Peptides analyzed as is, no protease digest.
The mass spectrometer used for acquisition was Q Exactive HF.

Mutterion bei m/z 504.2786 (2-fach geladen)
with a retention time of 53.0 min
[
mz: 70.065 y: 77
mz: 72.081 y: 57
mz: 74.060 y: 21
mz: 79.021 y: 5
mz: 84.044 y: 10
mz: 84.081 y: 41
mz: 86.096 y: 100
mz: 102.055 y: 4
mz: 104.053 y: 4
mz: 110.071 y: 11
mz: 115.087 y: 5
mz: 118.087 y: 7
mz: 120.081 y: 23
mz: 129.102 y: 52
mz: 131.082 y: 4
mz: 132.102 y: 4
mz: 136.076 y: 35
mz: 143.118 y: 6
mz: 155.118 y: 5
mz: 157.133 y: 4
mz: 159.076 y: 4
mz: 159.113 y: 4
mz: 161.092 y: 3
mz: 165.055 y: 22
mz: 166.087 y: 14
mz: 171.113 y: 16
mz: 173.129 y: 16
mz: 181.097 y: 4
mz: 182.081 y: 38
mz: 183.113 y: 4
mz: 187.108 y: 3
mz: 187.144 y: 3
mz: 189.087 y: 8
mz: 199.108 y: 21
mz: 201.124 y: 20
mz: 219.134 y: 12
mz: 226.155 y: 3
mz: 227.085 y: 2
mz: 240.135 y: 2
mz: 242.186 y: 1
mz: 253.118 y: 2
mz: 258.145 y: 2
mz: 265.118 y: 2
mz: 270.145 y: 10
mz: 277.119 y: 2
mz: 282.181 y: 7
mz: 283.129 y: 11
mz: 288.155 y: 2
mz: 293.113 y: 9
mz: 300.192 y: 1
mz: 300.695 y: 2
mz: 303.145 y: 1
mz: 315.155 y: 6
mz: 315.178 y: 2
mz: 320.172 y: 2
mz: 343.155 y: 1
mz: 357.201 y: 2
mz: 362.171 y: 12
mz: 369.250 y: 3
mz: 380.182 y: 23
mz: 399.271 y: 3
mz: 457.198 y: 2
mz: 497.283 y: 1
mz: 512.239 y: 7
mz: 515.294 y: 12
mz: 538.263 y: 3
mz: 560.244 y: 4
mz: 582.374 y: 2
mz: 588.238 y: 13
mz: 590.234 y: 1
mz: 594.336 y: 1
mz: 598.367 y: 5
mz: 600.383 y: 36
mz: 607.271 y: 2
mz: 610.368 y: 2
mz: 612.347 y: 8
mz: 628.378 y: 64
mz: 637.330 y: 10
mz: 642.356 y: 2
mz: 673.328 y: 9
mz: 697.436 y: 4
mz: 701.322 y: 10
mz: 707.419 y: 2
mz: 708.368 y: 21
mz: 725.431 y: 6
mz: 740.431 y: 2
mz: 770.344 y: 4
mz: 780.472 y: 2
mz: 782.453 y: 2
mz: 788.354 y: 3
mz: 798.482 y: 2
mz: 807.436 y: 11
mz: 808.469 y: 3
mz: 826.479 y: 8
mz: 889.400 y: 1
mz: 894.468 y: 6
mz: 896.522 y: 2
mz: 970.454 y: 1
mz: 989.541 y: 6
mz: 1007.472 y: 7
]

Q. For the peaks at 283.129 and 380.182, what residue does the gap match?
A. Peak-to-peak difference 97.053; matches proline (P), residue mass 97.053.

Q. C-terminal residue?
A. Tyrosine, Y.

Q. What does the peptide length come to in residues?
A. Number of residues: 9.

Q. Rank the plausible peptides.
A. {"ASRLSIPTY": 0.99}

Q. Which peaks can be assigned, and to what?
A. y1+ at 182.081, y2+ at 283.129, y3+ at 380.182, b2+ at 159.076, b3+ at 315.178, b5+ at 515.294, b6+ at 628.378, b7+ at 725.431, b8+ at 826.479, y2-H2O+ at 265.118, y3-H2O+ at 362.171, b5-H2O+ at 497.283, b6-H2O+ at 610.368, b7-H2O+ at 707.419, b8-H2O+ at 808.469, a2+ at 131.082, a6+ at 600.383, a7+ at 697.436, a8+ at 798.482, imm P at 70.065, imm T at 74.060, imm L/I at 86.096, imm Y at 136.076

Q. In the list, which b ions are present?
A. b2, b3, b5, b6, b7 and b8.

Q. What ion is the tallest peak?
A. That peak, m/z 86.096, is imm L/I: the immonium ion of leucine or isoleucine.